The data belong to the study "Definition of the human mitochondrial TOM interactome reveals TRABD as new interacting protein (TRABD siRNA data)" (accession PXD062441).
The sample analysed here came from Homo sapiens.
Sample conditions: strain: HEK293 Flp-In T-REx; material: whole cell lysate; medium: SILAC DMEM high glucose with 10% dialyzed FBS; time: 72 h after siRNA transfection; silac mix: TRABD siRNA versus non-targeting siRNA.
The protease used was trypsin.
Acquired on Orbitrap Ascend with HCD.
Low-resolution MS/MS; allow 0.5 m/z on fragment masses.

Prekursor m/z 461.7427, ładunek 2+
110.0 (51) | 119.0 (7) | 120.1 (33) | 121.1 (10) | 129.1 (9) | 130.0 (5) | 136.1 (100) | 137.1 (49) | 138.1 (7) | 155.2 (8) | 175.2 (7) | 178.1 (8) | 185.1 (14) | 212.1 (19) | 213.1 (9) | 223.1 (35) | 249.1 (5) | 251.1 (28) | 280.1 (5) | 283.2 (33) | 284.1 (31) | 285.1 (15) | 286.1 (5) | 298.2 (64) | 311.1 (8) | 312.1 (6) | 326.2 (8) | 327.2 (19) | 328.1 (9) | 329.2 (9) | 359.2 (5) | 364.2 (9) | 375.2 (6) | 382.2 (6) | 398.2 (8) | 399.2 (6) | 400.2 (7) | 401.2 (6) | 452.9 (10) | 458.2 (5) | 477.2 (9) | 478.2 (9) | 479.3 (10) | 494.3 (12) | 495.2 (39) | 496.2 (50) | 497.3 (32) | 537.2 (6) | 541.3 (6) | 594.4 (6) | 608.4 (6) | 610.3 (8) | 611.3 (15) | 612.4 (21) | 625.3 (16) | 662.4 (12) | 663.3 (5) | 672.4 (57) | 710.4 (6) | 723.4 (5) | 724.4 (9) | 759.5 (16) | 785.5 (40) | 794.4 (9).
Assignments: y1 +R[Label:13C(6)15N(4)] 185.1, y2 +L 298.2, y4 +QD 541.3, y5 +M 672.4, y6 +L 785.5, b2 +HL 251.1, b3 +M 382.2, b5 +QD 625.3, y2-18 280.1, b3-18 364.2, b5-17 608.4, a2 223.1, a6 710.4, prec-18^2 452.9
Assignment: HLMQDLR[Label:13C(6)15N(4)]
Assignment confidence: near certain
Modified residues: a heavy SILAC label on R7 | Elemental formula: C32[13C]6H65N9[15N]4O11S | Calculated monoisotopic mass: 921.4730 Da | Matched intensity: 28% | Protein's organism: Homo sapiens | Measured neutral mass: 921.471 Da